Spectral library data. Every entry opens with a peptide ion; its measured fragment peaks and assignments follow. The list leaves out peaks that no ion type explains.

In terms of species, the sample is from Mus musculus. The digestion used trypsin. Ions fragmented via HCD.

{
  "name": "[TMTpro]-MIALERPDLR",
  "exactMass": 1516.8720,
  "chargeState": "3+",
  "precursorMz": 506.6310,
  "mz": [158.092, 175.119, 271.176, 288.203, 328.696, 369.188, 436.254, 500.283, 500.629, 509.806, 549.339, 615.845, 620.376, 639.357, 672.388, 733.460, 768.399, 862.504, 881.483, 952.522, 969.550, 1065.606],
  "intensity": [0.02, 0.12, 0.03, 0.93, 0.02, 0.01, 0.09, 0.04, 0.04, 0.03, 0.05, 1.00, 0.08, 0.02, 0.03, 0.03, 0.04, 0.02, 0.02, 0.03, 0.01, 0.01],
  "annotation": ["y1-NH3", "y1", "y2-NH3", "y2", "y5++", "internal RPD", "b1", "y4", "precursor-H2O+++", "b6++", "b2", "b8++", "b3", "y5-NH3", "b9++", "b4", "y6-NH3", "b5", "y7-NH3", "y8-NH3", "y8", "y9-NH3"]
}
Estimated probability: 99%

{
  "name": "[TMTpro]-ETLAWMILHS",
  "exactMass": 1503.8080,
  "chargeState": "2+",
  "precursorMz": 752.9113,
  "mz": [159.091, 225.098, 243.109, 251.150, 338.182, 356.194, 434.257, 535.305, 648.387, 719.425, 743.905, 877.511, 905.503, 1036.544, 1149.627, 1262.716],
  "intensity": [0.38, 0.37, 0.74, 0.23, 0.09, 0.17, 0.08, 0.14, 0.24, 0.96, 0.17, 0.14, 1.00, 0.80, 0.63, 0.37],
  "annotation": ["immonium W", "y2-H2O", "y2", "internal LH", "y3-H2O", "y3", "b1", "b2", "b3", "b4", "precursor-H2O++", "a5", "b5", "b6", "b7", "b8"]
}
Estimated probability: 99%

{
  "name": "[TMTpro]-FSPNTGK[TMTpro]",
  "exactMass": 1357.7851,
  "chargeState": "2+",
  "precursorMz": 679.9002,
  "mz": [305.214, 313.151, 424.288, 451.320, 452.283, 508.342, 511.321, 539.316, 609.390, 670.895, 671.386, 723.431, 750.413, 802.475, 803.462, 820.485, 851.456, 889.507, 907.516, 908.482],
  "intensity": [0.18, 0.04, 0.17, 0.16, 0.55, 0.27, 0.07, 0.61, 0.21, 0.22, 0.16, 0.05, 0.17, 0.04, 0.03, 1.00, 0.13, 0.03, 0.70, 0.08],
  "annotation": ["cleaved tag", "internal PNT", "a1", "y1", "b1", "y2", "a2", "b2", "y3", "precursor-H2O++", "precursor-NH3++", "y4", "b4", "y5-H2O", "y5-NH3", "y5", "b5", "y6-H2O", "y6", "b6"]
}
Estimated probability: 99%

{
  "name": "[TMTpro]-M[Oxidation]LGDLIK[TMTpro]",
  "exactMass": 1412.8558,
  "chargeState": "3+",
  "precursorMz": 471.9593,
  "mz": [173.056, 282.705, 286.140, 305.214, 388.252, 451.320, 452.250, 501.334, 537.341, 558.357, 564.404, 565.334, 622.356, 673.384, 677.488, 737.382, 786.469, 792.515, 822.472, 850.466],
  "intensity": [0.01, 0.01, 0.05, 0.06, 0.03, 1.00, 0.32, 0.01, 0.01, 0.02, 0.39, 0.07, 0.06, 0.27, 0.05, 0.85, 0.08, 0.03, 0.04, 0.31],
  "annotation": ["internal GD", "y2++", "internal LGD", "cleaved tag", "y4-NH3++", "y1", "b1", "b2-CH4SO", "a2", "b3-CH4SO", "y2", "b2", "b3", "b4-CH4SO", "y3", "b4", "b5-CH4SO", "y4", "a5", "b5"]
}
Estimated probability: 99%